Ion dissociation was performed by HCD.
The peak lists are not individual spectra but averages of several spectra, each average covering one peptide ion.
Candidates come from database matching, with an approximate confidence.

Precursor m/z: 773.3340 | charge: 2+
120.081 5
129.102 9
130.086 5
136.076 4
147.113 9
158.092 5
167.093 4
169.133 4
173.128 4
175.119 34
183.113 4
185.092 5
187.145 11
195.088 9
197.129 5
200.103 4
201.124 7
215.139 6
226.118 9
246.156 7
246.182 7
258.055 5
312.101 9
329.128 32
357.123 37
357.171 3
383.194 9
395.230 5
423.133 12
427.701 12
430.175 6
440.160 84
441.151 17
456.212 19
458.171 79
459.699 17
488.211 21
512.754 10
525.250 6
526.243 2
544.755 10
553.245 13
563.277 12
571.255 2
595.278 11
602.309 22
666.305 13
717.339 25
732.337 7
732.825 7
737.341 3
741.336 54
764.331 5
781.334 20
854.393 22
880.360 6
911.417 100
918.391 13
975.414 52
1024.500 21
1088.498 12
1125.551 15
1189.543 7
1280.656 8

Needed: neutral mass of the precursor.
From (m/z − 1.00728) × 2 we get 1544.653 Da.

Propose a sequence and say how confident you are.
1. C[Pyro-carbamidomethyl]NVTIGHDC[Carbamidomethyl]M[Oxidation]IAR: confident

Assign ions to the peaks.
y1-NH3 158.092 | int(GH-CO) 167.093 | int(VT-CO) 173.128 | y1 175.119 | int(VT-H2O) 183.113 | int(TI-CO) 187.145 | int(GH) 195.088 | int(TI-H2O) 197.129 | int(VT) 201.124 | int(TI) 215.139 | y2 246.156 | b2 258.055 | a3 329.128 | b3 357.123 | y7-CH4SO++ 427.701 | a4 430.175 | b4-H2O 440.160 | y8-CH4SO++ 456.212 | b4 458.171 | y7++ 459.699 | y8++ 488.211 | y9-CH4SO++ 512.754 | y9++ 544.755 | b5-H2O 553.245 | y10-CH4SO++ 563.277 | b5 571.255 | y10++ 595.278 | y5-CH4SO 602.309 | y5 666.305 | y6-CH4SO 717.339 | p-CH4SO++ 741.336 | p-H2O++ 764.331 | y6 781.334 | y7-CH4SO 854.393 | b8 880.360 | y8-CH4SO 911.417 | y7 918.391 | y8 975.414 | y9-CH4SO 1024.500 | y9 1088.498 | y10-CH4SO 1125.551 | y10 1189.543